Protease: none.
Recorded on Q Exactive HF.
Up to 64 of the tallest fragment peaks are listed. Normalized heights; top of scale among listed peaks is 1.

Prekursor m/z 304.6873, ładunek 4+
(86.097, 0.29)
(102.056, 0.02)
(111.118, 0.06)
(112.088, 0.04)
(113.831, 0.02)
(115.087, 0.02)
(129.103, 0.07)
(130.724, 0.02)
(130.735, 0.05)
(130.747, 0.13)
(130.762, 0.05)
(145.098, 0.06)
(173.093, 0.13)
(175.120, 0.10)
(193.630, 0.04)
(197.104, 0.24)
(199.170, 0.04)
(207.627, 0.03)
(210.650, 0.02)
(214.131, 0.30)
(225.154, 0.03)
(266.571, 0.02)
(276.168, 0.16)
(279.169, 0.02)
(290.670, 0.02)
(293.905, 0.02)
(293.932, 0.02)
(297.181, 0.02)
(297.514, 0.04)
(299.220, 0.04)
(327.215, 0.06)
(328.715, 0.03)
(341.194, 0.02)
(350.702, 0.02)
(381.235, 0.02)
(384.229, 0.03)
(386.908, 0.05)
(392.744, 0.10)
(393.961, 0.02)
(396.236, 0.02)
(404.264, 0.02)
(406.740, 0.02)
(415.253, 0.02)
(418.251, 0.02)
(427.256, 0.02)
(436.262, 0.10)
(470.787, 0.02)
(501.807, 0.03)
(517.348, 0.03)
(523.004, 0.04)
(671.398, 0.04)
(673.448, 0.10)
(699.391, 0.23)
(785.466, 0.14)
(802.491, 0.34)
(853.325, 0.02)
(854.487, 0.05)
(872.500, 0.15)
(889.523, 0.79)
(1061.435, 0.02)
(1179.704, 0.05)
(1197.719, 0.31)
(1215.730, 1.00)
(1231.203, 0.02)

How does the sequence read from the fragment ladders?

Precursor neutral mass is 1214.720 Da (m/z 304.6873, charge state 4+).

y ladder as read from the C-terminus, with water plus a proton (19.018) as the base:
y1 175.120: +156.102 = R
y2 276.168: +101.048 = T
y3 404.264: +128.096 = K
y4 517.348: +113.084 = L/I
y5 673.448: +156.100 = R
y6 802.491: +129.043 = E
y7 889.523: +87.032 = S
Mass difference, last y ion to MH+: 326.20 = a gap that this step does not resolve

With a proton (1.007) as the starting point, the b ladder from the N-terminus reads:
b2 214.131: +213.124 = perhaps G + R, or N + V (order unknown)
b3 327.215: +113.084 = L/I
b(n) 699.391: +372.176 = tentatively W + W

From these steps alone: <gap 213.124>LSERLKTR. Read L as L or I.

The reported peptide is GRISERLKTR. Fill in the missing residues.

213.124: GR, 213.123 by calculation
Calculated mass 1214.721 Da; observed 1214.720 Da.

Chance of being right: 0.99
Fragment annotation:
ion	m/z
precursor	1215.73
y7	889.52
y6	802.49
b2	214.13
L/I immonium	86.10
b2-NH3	197.10
b6	699.39
y2	276.17
y7-NH3	872.50
y6-NH3	785.47
y5	673.45
y6-H2O(2+)	392.74
y7-H2O(2+)	436.26
y1	175.12
b3	327.22
y9(3+)	386.91
y3-H2O(2+)	193.63
R-NH3 immonium	112.09
a3	299.22
a6	671.40
y8(2+)	501.81
y5-NH3(2+)	328.72
y5(3+)	225.15
b4(2+)	207.63
y4	517.35
b8(2+)	470.79
b7(2+)	406.74
b6-H2O(2+)	341.19
y7(3+)	297.18
E immonium	102.06
y3	404.26
b4-H2O	396.24